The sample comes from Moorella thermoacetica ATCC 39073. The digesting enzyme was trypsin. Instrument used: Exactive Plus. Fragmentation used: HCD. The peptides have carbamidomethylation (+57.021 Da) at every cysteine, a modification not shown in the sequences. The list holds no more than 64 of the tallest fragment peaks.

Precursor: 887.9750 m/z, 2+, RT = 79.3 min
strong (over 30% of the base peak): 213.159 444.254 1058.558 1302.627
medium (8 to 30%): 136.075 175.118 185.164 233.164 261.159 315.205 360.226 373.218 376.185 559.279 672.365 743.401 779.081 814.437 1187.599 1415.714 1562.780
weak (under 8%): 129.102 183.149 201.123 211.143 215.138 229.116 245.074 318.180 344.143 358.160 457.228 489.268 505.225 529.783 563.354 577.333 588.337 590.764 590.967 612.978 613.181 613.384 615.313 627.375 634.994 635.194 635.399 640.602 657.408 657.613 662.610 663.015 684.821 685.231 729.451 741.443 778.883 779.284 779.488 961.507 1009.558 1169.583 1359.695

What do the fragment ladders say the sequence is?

Taking the precursor at m/z 887.9750 with its charge of 2+, we get a neutral mass of 1773.935 Da.

For the y series, read from the C-terminus and start from water plus a proton (19.018):
y1 175.118: +156.100 = R
y3 373.218: +198.100 = maybe P + T; order not shown
y4 444.254: +71.036 = A
y5 559.279: +115.025 = D
y6 672.365: +113.086 = L/I
y7 743.401: +71.036 = A
y 1058.558: +315.157 = residues left unassigned
y 1187.599: +129.041 = E
y 1302.627: +115.028 = D
y 1415.714: +113.087 = L/I
y 1562.780: +147.066 = F
From the last y ion to the whole peptide (MH+): 212.16 = maybe L/I + V; order not shown

b ions, from the N-terminus, starting at a proton (1.007):
b2 213.159: +212.152 = maybe L/I + V; order not shown
b3 360.226: +147.067 = F
b5 588.337: +228.111 = maybe D + L/I, or E + V, or M + P; order not shown
b7 814.437: +226.100 = maybe E + P; order not shown
b8 961.507: +147.070 = F

From b 814.437, y 1058.558 and the neutral mass: 97.04 = P
From b 961.507, y 743.401 and the neutral mass: 71.04 = A

Partial sequence: [212.152]FLDEPFAALDA[198.100]R. L is written for L/I.

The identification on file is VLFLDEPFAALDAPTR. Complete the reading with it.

VL weighs 212.152, for the gap of 212.152.
PT weighs 198.100, for the gap of 198.100.
Whole peptide: calculated 1773.930 Da, measured 1773.935.

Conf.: 99%
Peak identities: 1058.558 is y10, 213.159 is b2, 1302.627 is y12, 444.254 is y4, 360.226 is b3, 185.164 is a2, 1187.599 is y11, 1415.714 is y13, 376.185 is int(FLD), 233.164 is int(LF-CO), 261.159 is int(LF), 743.401 is y7, 373.218 is y3, 672.365 is y6, 559.279 is y5, 175.118 is y1, 1562.780 is y14, 814.437 is b7, 961.507 is b8, 1169.583 is y11-H2O, 505.225 is int(FLDE), 358.160 is int(LDE), 245.074 is int(DE), 529.783 is y10++, 229.116 is int(LD), 588.337 is b5, 489.268 is int(LFLD), 201.123 is int(LD-CO), 615.313 is int(PFAALD)